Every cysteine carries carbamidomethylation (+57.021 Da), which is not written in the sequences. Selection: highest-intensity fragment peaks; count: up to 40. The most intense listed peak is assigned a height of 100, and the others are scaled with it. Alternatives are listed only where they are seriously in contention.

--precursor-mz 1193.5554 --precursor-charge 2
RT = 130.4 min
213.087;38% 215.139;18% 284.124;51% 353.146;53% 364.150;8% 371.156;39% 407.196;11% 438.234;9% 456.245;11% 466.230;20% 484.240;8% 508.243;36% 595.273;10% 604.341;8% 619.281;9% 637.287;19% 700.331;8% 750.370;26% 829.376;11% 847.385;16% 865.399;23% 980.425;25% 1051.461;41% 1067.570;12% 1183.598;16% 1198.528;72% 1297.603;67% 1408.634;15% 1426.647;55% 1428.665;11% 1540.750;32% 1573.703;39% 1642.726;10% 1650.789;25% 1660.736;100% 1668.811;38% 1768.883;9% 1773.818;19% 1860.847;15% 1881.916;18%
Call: EIPDASISFEVFADDLETMEK [0.99]
Theoretical neutral mass: 2385.0934 Da
Precursor error: +1.2 ppm
Intensity explained: 73%
Fragment matches:
213.087;38% [internal PD] 215.139;18% [a2] 284.124;51% [internal PDA] 353.146;53% [?] 364.150;8% [internal SFE] 371.156;39% [internal PDAS] 407.196;11% [y3] 438.234;9% [?] 456.245;11% [?] 466.230;20% [?] 484.240;8% [internal PDASI] 508.243;36% [y4] 595.273;10% [b6-H2O] 604.341;8% [?] 619.281;9% [y5-H2O] 637.287;19% [y5] 700.331;8% [?] 750.370;26% [y6] 829.376;11% [?] 847.385;16% [y7-H2O] 865.399;23% [y7] 980.425;25% [y8] 1051.461;41% [y9] 1067.570;12% [?] 1183.598;16% [?] 1198.528;72% [y10] 1297.603;67% [y11] 1408.634;15% [y12-H2O] 1426.647;55% [y12] 1428.665;11% [?] 1540.750;32% [?] 1573.703;39% [y13] 1642.726;10% [y14-H2O] 1650.789;25% [?] 1660.736;100% [y14] 1668.811;38% [?] 1768.883;9% [?] 1773.818;19% [y15] 1860.847;15% [y16] 1881.916;18% [?]

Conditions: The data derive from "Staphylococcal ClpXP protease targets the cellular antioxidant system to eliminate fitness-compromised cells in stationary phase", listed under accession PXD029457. The sample was taken from Staphylococcus aureus. Peptides were generated by digestion with trypsin. Tandem mass spectra were obtained on Orbitrap Fusion Lumos.